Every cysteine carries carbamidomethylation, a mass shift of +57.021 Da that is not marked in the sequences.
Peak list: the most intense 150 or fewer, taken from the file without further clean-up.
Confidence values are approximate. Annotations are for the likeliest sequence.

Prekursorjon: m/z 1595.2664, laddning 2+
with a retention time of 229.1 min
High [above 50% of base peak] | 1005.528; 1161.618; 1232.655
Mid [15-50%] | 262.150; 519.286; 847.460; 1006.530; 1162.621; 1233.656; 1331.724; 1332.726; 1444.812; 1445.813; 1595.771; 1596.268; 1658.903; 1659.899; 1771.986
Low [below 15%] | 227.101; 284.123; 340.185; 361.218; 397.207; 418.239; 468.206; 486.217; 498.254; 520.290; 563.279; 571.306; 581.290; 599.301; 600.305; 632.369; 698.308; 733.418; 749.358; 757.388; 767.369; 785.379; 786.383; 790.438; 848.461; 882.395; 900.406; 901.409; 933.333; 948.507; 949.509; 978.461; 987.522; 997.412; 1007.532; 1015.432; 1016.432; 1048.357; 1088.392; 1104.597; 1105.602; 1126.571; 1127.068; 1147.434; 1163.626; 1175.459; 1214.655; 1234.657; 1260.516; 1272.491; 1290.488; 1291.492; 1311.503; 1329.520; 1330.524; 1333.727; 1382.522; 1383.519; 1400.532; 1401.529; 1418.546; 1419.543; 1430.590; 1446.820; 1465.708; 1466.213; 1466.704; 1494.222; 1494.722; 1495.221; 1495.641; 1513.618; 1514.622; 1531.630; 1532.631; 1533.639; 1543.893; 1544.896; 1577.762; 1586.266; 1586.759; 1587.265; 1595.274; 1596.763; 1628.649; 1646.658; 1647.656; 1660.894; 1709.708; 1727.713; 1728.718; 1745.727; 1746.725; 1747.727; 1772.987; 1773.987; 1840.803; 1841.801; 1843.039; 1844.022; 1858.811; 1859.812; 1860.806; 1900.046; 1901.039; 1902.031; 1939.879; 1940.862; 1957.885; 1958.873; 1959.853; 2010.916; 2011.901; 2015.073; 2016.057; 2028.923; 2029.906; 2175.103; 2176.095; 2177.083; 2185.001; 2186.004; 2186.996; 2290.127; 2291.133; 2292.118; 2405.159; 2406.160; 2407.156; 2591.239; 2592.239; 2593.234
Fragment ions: y2 262.150; y3 361.218; y4 418.239; y5 519.286; y6 632.369; y7 733.418; y8 790.438; y9 847.460; y10 948.507; y11 1005.528; y12 1104.597; y13 1161.618; y14 1232.655; y15 1331.724; y16 1444.812; y18 1658.903; y19 1771.986; y21 1900.046; y22 2015.073; y23 2175.103; y24 2290.127; y25 2405.159; y26 2591.239; y29²⁺ 1465.708; y30²⁺ 1494.222; b5 486.217; b6 599.301; b7 785.379; b8 900.406; b9 1015.432; b10 1175.459; b11 1290.488; b13 1418.546; b14 1531.630; b15 1646.658; b16 1745.727; b17 1858.811; b18 1957.885; b19 2028.923; b21 2185.001; y11-H2O 987.522; y14-H2O 1214.655; b5-H2O 468.206; b6-H2O 581.290; b7-H2O 767.369; b8-H2O 882.395; b13-H2O 1400.532; b14-H2O 1513.618; b15-H2O 1628.649; b16-H2O 1727.713; b17-H2O 1840.803; b18-H2O 1939.879; b19-H2O 2010.916; a6 571.306; a7 757.388; precursor-H2O²⁺ 1586.266; precursor²⁺ 1595.274; PE internal 227.101; GPE internal 284.123; PEI internal 340.185; GPEI internal 397.207; y5 M+1 520.290; b6 M+1 600.305; b7 M+1 786.383; y9 M+1 848.461; b8 M+1 901.409; y10 M+1 949.509; y11 M+1 1006.530; y11 M+2 1007.532; b9 M+1 1016.432; y12 M+1 1105.602; y13 M+1 1162.621; y13 M+2 1163.626; y14 M+1 1233.656; y14 M+2 1234.657; b11 M+1 1291.492; y15 M+1 1332.726; y15 M+2 1333.727; b13-H2O M+1 1401.529; b13 M+1 1419.543; y16 M+1 1445.813; y16 M+2 1446.820; y29²⁺ M+1 1466.213; y29²⁺ M+2 1466.704; y30²⁺ M+1 1494.722; y30²⁺ M+2 1495.221; b14-H2O M+1 1514.622; b14 M+1 1532.631; b14 M+2 1533.639; precursor-H2O²⁺ M+1 1586.759; precursor-H2O²⁺ M+2 1587.265; precursor²⁺ M+1 1595.771; precursor²⁺ M+2 1596.268; precursor²⁺ M+3 1596.763; b15 M+1 1647.656; y18 M+1 1659.899; y18 M+2 1660.894; b16-H2O M+1 1728.718; b16 M+1 1746.725; b16 M+2 1747.727; y19 M+1 1772.987; y19 M+2 1773.987; b17-H2O M+1 1841.801; b17 M+1 1859.812; b17 M+2 1860.806; y21 M+1 1901.039; y21 M+2 1902.031; b18 M+1 1958.873; y23 M+1 2176.095; y23 M+2 2177.083; b21 M+1 2186.004; b21 M+2 2186.996; y24 M+1 2291.133; y24 M+2 2292.118; y25 M+1 2406.160; y25 M+2 2407.156; y26 M+1 2592.239; y26 M+2 2593.234
Shortlist: {"TTGPEIWN(+0.98)DCDGAIDVLVAGVGTGGTITGVSR": "99%"}
Modified residues: deamidation on N8
Theoretical neutral mass: 3188.5296 Da
Residues whose order the peaks leave open: P4-E5, G12-A13, S31-R32

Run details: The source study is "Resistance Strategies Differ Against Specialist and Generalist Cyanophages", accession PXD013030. The sample: organism: Synechococcus; treatment: cyanophage infection. The proteins underwent trypsin digestion. Instrument = Q Exactive; fragmentation = HCD.